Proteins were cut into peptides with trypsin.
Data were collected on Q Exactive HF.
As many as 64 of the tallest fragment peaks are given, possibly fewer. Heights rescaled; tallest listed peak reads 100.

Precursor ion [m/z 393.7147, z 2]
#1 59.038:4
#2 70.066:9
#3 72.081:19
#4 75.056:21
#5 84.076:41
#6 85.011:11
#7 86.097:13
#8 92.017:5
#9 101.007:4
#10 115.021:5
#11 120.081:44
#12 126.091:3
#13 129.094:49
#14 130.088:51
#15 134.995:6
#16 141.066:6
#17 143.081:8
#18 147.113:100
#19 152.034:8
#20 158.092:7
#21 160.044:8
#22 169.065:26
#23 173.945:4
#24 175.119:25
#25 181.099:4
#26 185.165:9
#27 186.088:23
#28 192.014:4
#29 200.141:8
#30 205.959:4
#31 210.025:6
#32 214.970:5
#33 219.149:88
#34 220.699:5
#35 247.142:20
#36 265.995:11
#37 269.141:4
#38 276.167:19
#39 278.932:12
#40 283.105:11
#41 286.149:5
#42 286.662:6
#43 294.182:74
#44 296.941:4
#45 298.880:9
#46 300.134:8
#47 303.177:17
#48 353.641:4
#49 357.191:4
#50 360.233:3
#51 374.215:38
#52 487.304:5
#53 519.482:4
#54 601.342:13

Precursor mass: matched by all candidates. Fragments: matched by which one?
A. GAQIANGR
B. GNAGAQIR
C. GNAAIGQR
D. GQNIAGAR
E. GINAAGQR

Answer: D
Matched fragment ions of the b and y series: 1 for A, 3 for B, 2 for C, 7 for D and 2 for E.

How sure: 99%
Matched peaks: y4 374.215, y1 175.119, b2 186.088, y3 303.177, immonium L/I 86.097, y6 601.342, b3-NH3 283.105, b3 300.134, a2 158.092, y5 487.304, y3-NH3 286.149, y4-NH3 357.191